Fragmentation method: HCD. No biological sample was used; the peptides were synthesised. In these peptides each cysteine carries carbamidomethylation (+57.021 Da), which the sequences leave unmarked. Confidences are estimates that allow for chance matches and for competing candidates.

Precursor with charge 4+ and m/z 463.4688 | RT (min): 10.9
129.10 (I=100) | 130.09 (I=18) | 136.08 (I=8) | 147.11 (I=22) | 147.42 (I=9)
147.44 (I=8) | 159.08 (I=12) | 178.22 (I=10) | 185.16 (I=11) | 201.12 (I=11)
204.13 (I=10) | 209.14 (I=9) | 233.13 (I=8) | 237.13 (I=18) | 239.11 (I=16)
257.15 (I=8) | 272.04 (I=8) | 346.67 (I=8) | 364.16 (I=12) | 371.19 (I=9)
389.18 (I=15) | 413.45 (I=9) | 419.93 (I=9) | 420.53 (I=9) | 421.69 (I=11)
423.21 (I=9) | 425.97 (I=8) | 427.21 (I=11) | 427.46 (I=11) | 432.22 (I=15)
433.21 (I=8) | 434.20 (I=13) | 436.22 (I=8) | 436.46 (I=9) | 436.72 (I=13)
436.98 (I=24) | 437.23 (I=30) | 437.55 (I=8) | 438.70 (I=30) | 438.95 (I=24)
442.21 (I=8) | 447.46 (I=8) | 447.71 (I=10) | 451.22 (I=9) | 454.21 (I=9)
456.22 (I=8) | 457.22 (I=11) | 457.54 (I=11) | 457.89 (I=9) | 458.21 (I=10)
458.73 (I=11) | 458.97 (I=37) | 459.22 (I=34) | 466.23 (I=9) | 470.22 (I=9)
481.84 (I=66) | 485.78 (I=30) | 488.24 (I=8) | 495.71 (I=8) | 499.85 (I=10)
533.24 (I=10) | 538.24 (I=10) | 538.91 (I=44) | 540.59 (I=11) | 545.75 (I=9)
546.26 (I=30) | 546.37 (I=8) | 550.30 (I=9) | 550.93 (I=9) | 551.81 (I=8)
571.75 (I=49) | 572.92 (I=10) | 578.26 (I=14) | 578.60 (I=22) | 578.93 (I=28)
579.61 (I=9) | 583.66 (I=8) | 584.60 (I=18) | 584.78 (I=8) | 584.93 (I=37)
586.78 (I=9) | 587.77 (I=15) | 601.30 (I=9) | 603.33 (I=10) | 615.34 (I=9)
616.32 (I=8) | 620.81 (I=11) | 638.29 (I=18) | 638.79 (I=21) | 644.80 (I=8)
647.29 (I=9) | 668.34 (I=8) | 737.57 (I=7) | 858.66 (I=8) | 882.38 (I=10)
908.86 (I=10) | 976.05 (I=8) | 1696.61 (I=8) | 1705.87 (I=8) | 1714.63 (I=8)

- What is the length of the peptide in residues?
  Length: 15 residues.

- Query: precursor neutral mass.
  Result 1849.846 Da; calc: (m/z − 1.00728) × 4.

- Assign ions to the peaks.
  147.11 y1 +K | 204.13 y2 +G | 364.16 y3 +C | 882.38 y7 | 571.75 y9++ +PY | 538.91 y13+++ | 584.60 y14+++ +H | 438.70 y14++++ | 237.13 b2 +VH | 129.10 y1-H2O | 130.09 y1-NH3 | 346.67 b6-NH3++ | 209.14 a2 | 458.97 precursor-H2O++++ | 136.08 imm Y | 438.95 y14++++ 13C | 459.22 precursor-H2O++++ 13C | 584.93 y14+++ 13C

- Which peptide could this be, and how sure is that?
  VHTNEKPYTCKECGK
Est. probability: 99%